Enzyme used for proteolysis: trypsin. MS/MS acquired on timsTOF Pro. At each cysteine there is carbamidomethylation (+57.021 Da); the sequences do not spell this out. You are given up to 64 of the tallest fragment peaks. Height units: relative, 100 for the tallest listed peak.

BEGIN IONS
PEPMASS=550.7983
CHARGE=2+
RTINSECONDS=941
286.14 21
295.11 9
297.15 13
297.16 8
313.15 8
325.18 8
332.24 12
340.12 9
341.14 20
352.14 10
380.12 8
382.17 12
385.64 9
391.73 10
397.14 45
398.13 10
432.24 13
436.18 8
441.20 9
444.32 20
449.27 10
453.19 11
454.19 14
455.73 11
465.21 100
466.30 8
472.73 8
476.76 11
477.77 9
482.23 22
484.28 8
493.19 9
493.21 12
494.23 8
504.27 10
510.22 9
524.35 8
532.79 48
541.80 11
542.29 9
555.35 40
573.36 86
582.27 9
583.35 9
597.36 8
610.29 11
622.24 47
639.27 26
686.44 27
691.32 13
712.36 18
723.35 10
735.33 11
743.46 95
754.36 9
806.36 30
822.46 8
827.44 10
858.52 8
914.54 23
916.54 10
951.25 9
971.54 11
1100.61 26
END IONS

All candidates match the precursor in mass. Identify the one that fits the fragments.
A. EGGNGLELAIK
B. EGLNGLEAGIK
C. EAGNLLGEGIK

A
b and y ions matched: 6 for A, 2 for B and 1 for C.

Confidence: confident, 99%
Peak identities: 340.12 is b4-H2O, 397.14 is b5-H2O, 398.13 is b5-NH3, 444.32 is y4, 477.77 is y10-NH3 2+, 510.22 is b6-H2O, 541.80 is parent-H2O 2+, 542.29 is parent-NH3 2+, 555.35 is y5-H2O, 573.36 is y5, 639.27 is b7-H2O, 686.44 is y6, 743.46 is y7, 914.54 is y9, 971.54 is y10